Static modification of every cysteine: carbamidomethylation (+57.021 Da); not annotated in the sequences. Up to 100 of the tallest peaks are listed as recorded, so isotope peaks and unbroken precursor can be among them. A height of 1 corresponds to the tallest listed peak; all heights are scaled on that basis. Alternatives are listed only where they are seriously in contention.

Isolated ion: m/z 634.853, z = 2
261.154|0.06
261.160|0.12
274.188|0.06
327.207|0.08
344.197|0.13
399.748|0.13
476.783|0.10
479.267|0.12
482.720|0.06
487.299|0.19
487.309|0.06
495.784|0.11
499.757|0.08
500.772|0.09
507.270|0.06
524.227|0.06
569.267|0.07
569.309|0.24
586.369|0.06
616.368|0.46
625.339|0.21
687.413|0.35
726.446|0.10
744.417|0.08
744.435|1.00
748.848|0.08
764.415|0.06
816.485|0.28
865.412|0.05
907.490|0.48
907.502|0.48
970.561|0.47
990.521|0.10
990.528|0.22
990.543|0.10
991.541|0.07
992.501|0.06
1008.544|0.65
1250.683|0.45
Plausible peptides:
#1 LFTYGTVNVVR (prob. 0.99)
Monoisotopic mass: 1267.6925 Da; Matched intensity: 45%; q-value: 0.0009; From protein: Major capsid protein (S3_011, A0A3S8G5Y1); Precursor neutral mass: 1267.691 Da
Ions assigned: y2 +VR = 274.188; y4 +NV = 487.299; y5 +V = 586.369; y6 +T = 687.413; y7 +G = 744.435; y8 +Y = 907.502; y9 +T = 1008.544; b2 +LF = 261.160; y9-H2O = 990.543; y10-H2O^2 = 569.309; b3-H2O = 344.197; y9-H2O 13C = 991.541

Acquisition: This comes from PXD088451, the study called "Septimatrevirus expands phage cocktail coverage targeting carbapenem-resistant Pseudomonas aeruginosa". Digestion protease: trypsin. For these measurements the instrument was timsTOF HT.